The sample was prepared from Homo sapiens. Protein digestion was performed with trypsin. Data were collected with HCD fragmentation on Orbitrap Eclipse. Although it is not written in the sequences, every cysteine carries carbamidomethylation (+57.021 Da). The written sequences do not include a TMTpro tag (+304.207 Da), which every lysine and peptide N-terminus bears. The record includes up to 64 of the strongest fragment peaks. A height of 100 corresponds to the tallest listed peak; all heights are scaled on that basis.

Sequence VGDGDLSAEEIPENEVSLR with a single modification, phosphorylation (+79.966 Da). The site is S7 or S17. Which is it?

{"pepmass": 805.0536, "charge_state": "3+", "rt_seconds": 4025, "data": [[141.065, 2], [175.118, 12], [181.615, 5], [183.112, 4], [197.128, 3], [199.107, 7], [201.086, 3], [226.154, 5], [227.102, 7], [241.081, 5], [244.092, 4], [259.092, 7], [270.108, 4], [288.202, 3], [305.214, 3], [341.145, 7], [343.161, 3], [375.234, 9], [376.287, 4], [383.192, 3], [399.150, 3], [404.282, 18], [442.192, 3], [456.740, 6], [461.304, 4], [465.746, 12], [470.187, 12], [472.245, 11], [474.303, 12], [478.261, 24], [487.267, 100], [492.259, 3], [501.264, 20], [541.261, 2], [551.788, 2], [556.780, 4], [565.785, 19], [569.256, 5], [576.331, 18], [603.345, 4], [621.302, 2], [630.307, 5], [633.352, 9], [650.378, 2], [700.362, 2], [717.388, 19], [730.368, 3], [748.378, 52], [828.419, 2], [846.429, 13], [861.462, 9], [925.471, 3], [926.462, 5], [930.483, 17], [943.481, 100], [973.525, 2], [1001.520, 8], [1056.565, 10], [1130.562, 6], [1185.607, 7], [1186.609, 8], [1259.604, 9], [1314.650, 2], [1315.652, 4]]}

When tested against y6 at 717.388, y7 at 846.429 and y8 at 943.481, the placement at S7 holds and the placement at S17 does not. The modification is on S7: VGDGDLS[+79.9663]AEEIPENEVSLR.

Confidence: high, 99%
Fragment assignments: 175.118 -> y1, 199.107 -> internal PE-28, 201.086 -> internal AE, 227.102 -> internal PE, 241.081 -> internal EE-18, 244.092 -> internal EN, 259.092 -> internal EE, 288.202 -> y2, 305.214 -> tag ion, 341.145 -> internal PEN, 343.161 -> internal NEV, 375.234 -> y3, 376.287 -> a1, 404.282 -> b1, 461.304 -> b2, 470.187 -> internal PENE, 472.245 -> y8^2, 474.303 -> y4, 569.256 -> internal PENEV, 576.331 -> b3, 603.345 -> y5, 633.352 -> b4, 700.362 -> y6-17, 717.388 -> y6, 730.368 -> b5-18, 748.378 -> b5, 828.419 -> y7-18, 846.429 -> y7, 861.462 -> b6, 925.471 -> y8-18, 926.462 -> y8-17, 930.483 -> b7-98, 943.481 -> y8, 1001.520 -> b8-98, 1056.565 -> y9, 1130.562 -> b9-98, 1185.607 -> y10, 1186.609 -> y10+i, 1259.604 -> b10-98, 1314.650 -> y11, 1315.652 -> y11+i